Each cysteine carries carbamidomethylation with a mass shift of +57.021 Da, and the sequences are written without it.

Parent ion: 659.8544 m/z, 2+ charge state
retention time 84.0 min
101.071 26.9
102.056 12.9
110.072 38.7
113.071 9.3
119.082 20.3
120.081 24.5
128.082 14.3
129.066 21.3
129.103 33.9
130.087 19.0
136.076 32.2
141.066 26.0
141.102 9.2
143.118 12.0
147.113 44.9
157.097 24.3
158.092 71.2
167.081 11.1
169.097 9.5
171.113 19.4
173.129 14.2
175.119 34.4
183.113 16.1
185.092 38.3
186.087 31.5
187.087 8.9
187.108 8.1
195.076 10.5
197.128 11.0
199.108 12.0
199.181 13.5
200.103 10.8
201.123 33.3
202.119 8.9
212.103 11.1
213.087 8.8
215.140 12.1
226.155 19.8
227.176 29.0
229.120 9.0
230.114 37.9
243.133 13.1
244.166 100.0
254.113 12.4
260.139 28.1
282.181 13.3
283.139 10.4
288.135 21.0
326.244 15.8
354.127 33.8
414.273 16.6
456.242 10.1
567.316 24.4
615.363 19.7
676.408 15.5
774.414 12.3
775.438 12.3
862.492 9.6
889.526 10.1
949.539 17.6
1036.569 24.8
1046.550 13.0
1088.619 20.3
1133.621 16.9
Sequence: NAPSSSVYVGLPK (prob. 99%)
PTMs: none; Precursor mass error: +1.0 ppm; Share of listed intensity explained: 37%; Protein match: Energy transducer TonB (CELE_ZK546.4, Q23522); Residues: 117-129; Organism: Caenorhabditis elegans; Residues the ladder does not order: N1-A2, S6-V7, Y8-V9, G10-L11
Assignments: {"y1-H2O+": 129.103, "y1-NH3+": 130.087, "imm(Y)": 136.076, "y1+": 147.113, "a2+": 158.092, "b2+": 186.087, "y2-H2O+": 226.155, "y2+": 244.166, "b3+": 283.139, "y4+": 414.273, "y11++": 567.316, "y6+": 676.408, "y8+": 862.492, "y9+": 949.539, "y10+": 1036.569, "y11+": 1133.621}

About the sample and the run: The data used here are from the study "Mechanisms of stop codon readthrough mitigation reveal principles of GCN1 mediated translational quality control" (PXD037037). Species in the dataset: Caenorhabditis elegans and Homo sapiens. enzyme=trypsin. The instrument in this experiment was Q Exactive HF; ions were fragmented by HCD.